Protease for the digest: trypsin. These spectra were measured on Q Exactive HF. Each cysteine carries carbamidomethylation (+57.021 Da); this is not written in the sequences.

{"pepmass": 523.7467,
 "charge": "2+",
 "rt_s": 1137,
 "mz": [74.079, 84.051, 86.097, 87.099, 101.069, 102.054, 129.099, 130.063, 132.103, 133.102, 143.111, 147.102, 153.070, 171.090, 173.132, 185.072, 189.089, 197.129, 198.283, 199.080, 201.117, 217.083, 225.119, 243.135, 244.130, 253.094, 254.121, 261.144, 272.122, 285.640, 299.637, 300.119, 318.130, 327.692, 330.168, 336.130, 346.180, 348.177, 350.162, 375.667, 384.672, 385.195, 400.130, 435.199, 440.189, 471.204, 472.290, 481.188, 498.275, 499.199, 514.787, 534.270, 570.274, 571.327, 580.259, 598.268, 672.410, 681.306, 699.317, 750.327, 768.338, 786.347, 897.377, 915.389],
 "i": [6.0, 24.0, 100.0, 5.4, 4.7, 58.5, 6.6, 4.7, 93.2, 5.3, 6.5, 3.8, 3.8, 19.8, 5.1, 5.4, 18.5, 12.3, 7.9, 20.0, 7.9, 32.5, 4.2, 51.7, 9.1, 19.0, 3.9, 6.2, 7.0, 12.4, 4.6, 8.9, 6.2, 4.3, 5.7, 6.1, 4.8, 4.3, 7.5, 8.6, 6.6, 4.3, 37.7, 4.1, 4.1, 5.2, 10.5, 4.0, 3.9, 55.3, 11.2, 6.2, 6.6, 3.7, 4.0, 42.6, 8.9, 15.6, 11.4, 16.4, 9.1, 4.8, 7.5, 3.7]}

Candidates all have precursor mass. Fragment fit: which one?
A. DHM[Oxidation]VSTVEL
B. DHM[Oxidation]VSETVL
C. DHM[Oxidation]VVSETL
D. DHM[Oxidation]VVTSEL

D, peptide DHM[Oxidation]VVTSEL.

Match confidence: secure
Peak annotations: 132.103: y_1; 261.144: y_2; 348.177: y_3; 253.094: b_2; 400.130: b_3; 499.199: b_4; 598.268: b_5; 299.637: b_5 2+; 699.317: b_6; 350.162: b_6 2+; 786.347: b_7; 915.389: b_8; 243.135: y_2-H2O; 330.168: y_3-H2O; 336.130: b_3-CH4SO; 435.199: b_4-CH4SO; 481.188: b_4-H2O; 534.270: b_5-CH4SO; 580.259: b_5-H2O; 681.306: b_6-H2O; 768.338: b_7-H2O; 384.672: b_7-H2O 2+; 897.377: b_8-H2O; 471.204: a_4; 570.274: a_5; 189.089: internal TS; 217.083: internal SE; 300.119: internal TSE-H2O; 318.130: internal TSE; 346.180: internal M[Oxidation]VV; 86.097: immonium L/I; 102.054: immonium E; 87.099: immonium L/I M+1